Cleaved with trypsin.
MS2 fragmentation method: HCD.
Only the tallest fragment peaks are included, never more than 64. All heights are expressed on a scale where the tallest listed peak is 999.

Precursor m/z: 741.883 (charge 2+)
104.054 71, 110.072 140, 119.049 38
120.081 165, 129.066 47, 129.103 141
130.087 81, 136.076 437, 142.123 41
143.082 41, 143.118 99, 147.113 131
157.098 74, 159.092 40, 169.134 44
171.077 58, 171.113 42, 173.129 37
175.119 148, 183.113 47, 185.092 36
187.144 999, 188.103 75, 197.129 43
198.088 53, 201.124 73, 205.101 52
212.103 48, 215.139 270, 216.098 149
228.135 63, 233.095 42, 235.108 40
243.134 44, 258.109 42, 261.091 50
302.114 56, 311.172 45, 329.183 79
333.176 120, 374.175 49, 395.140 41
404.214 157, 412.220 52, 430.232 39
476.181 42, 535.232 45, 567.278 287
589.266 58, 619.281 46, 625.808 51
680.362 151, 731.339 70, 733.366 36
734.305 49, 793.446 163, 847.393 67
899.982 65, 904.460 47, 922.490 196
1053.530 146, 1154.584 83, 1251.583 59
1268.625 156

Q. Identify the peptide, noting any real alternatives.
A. TLNTMELIYAGEK (0.99)

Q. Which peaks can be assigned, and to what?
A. 104.054 is imm M, 129.066 is internal AG, 129.103 is y1-H2O, 130.087 is y1-NH3, 136.076 is imm Y, 147.113 is y1, 187.144 is a2, 188.103 is internal NT-CO, 197.129 is b2-H2O, 198.088 is internal NT-H2O, 205.101 is internal TM-CO, 215.139 is b2, 216.098 is internal NT, 228.135 is internal LN, 233.095 is internal TM, 235.108 is internal YA, 243.134 is internal EL, 258.109 is internal AGE, 261.091 is internal ME, 311.172 is b3-H2O, 329.183 is b3, 333.176 is y3, 374.175 is internal MEL, 404.214 is y4, 412.220 is b4-H2O, 430.232 is b4, 476.181 is internal NTME, 567.278 is y5, 625.808 is y11-H2O^2+, 680.362 is y6, 733.366 is prec-NH3^2+, 793.446 is y7, 922.490 is y8, 1053.530 is y9, 1154.584 is y10, 1251.583 is y11-NH3, 1268.625 is y11

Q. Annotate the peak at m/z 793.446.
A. At m/z 793.446: y7, corresponding to the last 7 residues (LIYAGEK), charge 1+.

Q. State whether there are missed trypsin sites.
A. Zero missed sites.